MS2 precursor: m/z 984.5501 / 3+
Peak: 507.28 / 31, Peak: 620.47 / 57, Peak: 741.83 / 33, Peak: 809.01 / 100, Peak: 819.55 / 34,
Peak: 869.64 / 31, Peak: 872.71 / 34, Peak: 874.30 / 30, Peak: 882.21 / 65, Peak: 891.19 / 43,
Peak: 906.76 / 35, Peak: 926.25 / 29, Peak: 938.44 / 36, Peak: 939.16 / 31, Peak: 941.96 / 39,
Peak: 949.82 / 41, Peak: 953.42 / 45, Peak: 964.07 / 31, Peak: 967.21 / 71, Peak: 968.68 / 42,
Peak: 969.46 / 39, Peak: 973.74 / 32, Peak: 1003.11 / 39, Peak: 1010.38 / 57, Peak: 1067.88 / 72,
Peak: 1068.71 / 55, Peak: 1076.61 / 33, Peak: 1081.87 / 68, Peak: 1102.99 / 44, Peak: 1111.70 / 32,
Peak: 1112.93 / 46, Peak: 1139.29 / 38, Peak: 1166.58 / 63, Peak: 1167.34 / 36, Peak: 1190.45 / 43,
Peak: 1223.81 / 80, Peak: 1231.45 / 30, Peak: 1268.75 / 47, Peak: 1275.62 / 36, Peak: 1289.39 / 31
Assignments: 507.28 y2, 620.47 y3, 819.55 y5, 1076.61 y7, 882.21 b12^2, 938.44 b13^2, 1102.99 b16^2, 1166.58 b17^2
Top hit: [TMT6plex]-TLK[TMT6plex]PGTMMPEAFLQEAQIMK[TMT6plex] (high)
PTMs: a TMT 6/10/11-plex tag on the N-terminus, a TMT 6/10/11-plex tag on K3 and a TMT 6/10/11-plex tag on K20; Molecular formula: C124[13C]12H226N27[15N]3O35S3; Mass error: -0.6 ppm; Backbone bonds with an ion: 6 of 19; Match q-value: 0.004; Protein: Tyrosine-protein kinase Yes (YES1, P07947); Location: 306-325; Stretches of unproven order: T1-F12, Q14-E15, M19-K20

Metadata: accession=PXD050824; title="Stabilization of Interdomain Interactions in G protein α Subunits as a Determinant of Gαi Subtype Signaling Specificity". Source organism: Homo sapiens. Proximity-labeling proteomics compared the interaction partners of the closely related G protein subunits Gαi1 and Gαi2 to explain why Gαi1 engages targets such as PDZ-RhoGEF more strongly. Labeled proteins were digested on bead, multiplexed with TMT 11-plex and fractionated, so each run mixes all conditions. The proteins underwent trypsin digestion. Fragment spectra were generated by CID and measured on Orbitrap Fusion. Fragment masses are of low resolution, good to about 0.5 m/z.